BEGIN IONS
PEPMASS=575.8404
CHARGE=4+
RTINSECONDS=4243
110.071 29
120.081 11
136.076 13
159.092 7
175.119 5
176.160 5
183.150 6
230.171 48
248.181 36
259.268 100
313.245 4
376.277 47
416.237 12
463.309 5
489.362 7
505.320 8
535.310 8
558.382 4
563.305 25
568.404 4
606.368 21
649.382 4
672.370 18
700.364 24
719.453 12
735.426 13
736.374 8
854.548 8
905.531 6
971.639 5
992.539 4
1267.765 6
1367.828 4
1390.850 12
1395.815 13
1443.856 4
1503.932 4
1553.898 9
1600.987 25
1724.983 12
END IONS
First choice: (tmt)-GEFHPIK(tmt)QWLTEK(tmt)
Estimated confidence: high, 99%
Alternatives: -
Modifications: a TMT 6/10/11-plex tag on the N-terminus, a TMT 6/10/11-plex tag on K7 and a TMT 6/10/11-plex tag on K13; Precursor mass error: +1.2 ppm; Intensity explained: 58%; Backbone bonds with an ion: 11 of 12; Precursor neutral mass: 2299.332 Da
Annotation: 376.277 -> y1 | 505.320 -> y2 | 606.368 -> y3 | 719.453 -> y4 | 905.531 -> y5 | 1390.850 -> y7 | 1503.932 -> y8 | 1600.987 -> y9 | 416.237 -> b2 | 563.305 -> b3 | 700.364 -> b4 | 1267.765 -> b7 | 1395.815 -> b8 | 535.310 -> a3 | 672.370 -> a4 | 1367.828 -> a8 | 568.404 -> internal PIK(tmt) | 110.071 -> H immonium | 120.081 -> F immonium | 159.092 -> W immonium | 230.171 -> intact tag

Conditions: Species of origin: Bacillus subtilis PY79. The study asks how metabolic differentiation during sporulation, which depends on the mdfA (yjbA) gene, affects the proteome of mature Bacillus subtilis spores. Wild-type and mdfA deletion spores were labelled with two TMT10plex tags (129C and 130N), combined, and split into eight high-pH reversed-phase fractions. The enzyme used for digestion was trypsin. Instrument: Orbitrap Fusion.